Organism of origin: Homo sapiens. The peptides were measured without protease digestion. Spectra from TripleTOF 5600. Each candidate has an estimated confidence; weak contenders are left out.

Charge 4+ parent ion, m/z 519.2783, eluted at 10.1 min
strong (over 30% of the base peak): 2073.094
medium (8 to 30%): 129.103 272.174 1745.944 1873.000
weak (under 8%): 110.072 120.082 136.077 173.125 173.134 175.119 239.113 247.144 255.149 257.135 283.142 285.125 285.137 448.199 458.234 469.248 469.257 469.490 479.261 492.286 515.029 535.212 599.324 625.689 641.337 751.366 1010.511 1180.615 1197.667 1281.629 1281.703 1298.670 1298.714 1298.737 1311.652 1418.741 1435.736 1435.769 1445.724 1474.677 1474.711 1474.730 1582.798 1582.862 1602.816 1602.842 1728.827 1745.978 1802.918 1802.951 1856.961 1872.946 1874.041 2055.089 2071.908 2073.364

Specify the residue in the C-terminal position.
Arginine, written R.

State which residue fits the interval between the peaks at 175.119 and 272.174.
A residue mass of 97.053, that of proline (P), matches the observed gap of 97.055.

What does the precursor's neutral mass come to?
2073.084 Da. Working: subtract the proton mass 1.00728 from the m/z, then multiply by 4.

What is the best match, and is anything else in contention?
SLKYFHTSVSRPGRGEPR (prob. 99%)

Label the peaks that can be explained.
272.174 y(2), 1745.944 y(15), 1582.798 y(14), 1874.041 y(16), 110.072 imm H, 173.125 a(2), 1298.714 y(12), 641.337 y(12)-NH3²⁺, 479.261 y(13)³⁺, 1728.827 y(15)-NH3, 1281.629 y(12)-NH3, 1802.918 b(16), 1418.741 y(13)-NH3, 1435.736 y(13), 136.077 imm Y, 120.082 imm F, 469.257 y(16)⁴⁺, 1180.615 y(11)-NH3, 599.324 y(11)²⁺, 751.366 y(7)-NH3, 1856.961 y(16)-NH3, 1197.667 y(11), 255.149 y(2)-NH3, 448.199 int(YFH), 492.286 b(4), 175.119 y(1), 458.234 y(4), 515.029 parent-NH3⁴⁺